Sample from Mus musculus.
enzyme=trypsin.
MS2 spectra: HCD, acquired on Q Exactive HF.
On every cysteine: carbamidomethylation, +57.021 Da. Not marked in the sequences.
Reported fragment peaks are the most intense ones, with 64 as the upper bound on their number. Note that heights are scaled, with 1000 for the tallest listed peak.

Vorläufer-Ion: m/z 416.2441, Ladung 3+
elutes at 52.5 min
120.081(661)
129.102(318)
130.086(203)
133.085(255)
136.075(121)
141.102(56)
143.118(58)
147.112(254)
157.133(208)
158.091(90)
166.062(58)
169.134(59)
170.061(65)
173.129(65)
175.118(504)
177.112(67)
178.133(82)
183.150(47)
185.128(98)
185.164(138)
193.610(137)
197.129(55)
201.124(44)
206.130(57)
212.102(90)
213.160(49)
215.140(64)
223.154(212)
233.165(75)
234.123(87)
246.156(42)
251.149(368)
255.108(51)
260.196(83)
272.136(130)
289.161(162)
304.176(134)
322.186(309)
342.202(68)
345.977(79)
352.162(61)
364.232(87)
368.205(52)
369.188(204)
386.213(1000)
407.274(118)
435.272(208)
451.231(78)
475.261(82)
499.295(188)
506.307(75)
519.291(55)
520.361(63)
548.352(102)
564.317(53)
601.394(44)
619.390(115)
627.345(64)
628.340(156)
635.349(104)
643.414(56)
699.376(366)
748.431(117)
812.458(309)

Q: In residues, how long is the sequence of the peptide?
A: It has 11 residues.

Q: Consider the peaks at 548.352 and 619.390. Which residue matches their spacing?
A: The separation is 71.038, consistent with alanine (A) at residue mass 71.037.

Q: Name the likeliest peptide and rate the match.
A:
1. LALHLAEIPNR (high)

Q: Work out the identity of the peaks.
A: 157.133: a_2, 158.091: y_1-NH3, 175.118: y_1, 185.128: b_2, 193.610: y_3^2, 212.102: int. PN, 223.154: int. LH-CO, 251.149: int. LH, 272.136: y_2-NH3, 289.161: y_2, 322.186: int. ALH, 364.232: int. LHL, 368.205: y_3-H2O, 369.188: y_3-NH3, 386.213: y_3, 407.274: a_4, 435.272: b_4, 451.231: int. HLAE, 475.261: y_8^2, 499.295: y_4, 520.361: a_5, 548.352: b_5, 619.390: b_6, 628.340: y_5, 699.376: y_6, 748.431: b_7, 812.458: y_7

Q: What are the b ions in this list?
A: b2, b4, b5, b6 and b7.

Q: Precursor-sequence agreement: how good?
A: The expected m/z is 416.2471, making the error -7.1 ppm.

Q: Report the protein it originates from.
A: N6-Methyl-AMP deaminase (Mapda, Q80SY6), residues 204 to 214; number of other genes with the same peptide: 1.